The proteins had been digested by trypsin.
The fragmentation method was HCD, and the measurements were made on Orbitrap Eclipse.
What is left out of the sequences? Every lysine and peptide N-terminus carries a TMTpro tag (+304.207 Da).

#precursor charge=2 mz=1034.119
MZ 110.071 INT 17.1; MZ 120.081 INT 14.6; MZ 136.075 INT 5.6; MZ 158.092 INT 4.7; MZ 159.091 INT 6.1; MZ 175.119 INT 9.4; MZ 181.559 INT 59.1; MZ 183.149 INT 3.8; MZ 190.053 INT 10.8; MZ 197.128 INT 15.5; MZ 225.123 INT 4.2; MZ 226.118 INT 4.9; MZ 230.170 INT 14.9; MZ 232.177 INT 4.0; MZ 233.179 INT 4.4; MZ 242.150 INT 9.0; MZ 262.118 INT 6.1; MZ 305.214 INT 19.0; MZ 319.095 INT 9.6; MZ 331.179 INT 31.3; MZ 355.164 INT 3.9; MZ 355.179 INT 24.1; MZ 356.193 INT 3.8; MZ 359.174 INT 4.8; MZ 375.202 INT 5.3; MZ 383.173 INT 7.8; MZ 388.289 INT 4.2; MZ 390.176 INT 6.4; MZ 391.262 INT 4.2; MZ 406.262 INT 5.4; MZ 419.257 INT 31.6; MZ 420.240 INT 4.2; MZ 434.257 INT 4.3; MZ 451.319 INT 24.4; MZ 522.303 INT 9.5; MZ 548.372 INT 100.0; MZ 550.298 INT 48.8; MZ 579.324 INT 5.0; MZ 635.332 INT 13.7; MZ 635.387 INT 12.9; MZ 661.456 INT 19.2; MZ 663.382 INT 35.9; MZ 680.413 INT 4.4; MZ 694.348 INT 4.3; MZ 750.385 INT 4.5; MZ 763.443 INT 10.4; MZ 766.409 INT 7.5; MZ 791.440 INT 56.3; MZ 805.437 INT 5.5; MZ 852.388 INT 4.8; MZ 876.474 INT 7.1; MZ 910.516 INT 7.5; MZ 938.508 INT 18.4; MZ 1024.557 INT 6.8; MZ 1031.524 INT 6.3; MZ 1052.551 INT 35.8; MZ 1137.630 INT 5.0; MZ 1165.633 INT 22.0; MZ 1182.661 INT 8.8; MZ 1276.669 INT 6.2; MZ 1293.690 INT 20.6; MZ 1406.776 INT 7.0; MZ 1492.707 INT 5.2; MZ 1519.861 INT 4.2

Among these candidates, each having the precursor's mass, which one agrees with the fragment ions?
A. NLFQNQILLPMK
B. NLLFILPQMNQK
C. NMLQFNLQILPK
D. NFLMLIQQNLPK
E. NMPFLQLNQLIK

C
Match counts for b and y ions: 2 for A, 2 for B, 13 for C, 6 for D and 3 for E.

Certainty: very high, 99%
Matched peaks:
- 548.37: y2
- 791.44: b4
- 550.30: b2
- 663.38: b3
- 1052.55: b6
- 419.26: b1
- 451.32: y1
- 1165.63: b7
- 1293.69: b8
- 661.46: y3
- 305.21: tag ion
- 938.51: b5
- 120.08: imm(F)
- 635.39: a3
- 763.44: a4
- 522.30: a2
- 242.15: internal-LQ
- 910.52: a5
- 1406.78: b9
- 1024.56: a6
- 390.18: internal-QFN
- 1276.67: b8-NH3
- 262.12: internal-FN
- 375.20: internal-FNL
- 1519.86: b10
- 391.26: a1
- 356.19: internal-NLQ